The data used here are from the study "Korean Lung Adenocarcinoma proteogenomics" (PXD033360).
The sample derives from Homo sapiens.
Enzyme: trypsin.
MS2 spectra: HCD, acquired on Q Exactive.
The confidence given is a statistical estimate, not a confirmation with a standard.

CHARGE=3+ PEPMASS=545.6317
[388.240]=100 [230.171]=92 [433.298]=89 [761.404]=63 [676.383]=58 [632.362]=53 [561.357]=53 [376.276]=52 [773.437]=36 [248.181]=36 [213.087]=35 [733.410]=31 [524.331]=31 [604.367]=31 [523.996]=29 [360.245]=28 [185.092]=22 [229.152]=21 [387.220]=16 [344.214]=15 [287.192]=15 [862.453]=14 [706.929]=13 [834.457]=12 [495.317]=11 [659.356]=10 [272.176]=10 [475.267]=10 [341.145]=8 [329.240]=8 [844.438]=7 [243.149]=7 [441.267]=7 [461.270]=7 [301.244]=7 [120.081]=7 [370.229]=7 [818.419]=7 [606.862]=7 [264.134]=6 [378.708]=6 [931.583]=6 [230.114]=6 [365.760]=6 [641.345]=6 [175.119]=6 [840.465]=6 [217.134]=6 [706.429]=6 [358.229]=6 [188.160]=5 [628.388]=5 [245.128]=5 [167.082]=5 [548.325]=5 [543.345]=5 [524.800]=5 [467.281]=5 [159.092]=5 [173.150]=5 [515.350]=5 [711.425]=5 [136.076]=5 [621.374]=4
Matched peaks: immonium F 120.081 | int(PD-CO) 185.092 | int(PD) 213.087 | int(PF-CO) 217.134 | cleaved tag 230.171 | int(PF) 245.128 | b1 287.192 | int(PDQ) 341.145 | a2 360.245 | b2-H2O 370.229 | y1 376.276 | y5-NH3++ 378.708 | y5++ 387.220 | b2 388.240 | y2 433.298 | b3-H2O 467.281 | y3-H2O 543.345 | y3 561.357 | a4 604.367 | b4 632.362 | y4-NH3 659.356 | y4 676.383 | a5 733.410 | b5 761.404 | y5 773.437 | a6 834.457 | b6-H2O 844.438 | b6 862.453
Sequence: [TMT6plex]-GTPFETPDQGK[TMT6plex] (confident, 99%)
Chemical formula: C67[13C]8H117N15[15N]2O23
Precursor mass error: +0.9 ppm
Matched intensity: 72%
Bonds covered: 9 of 10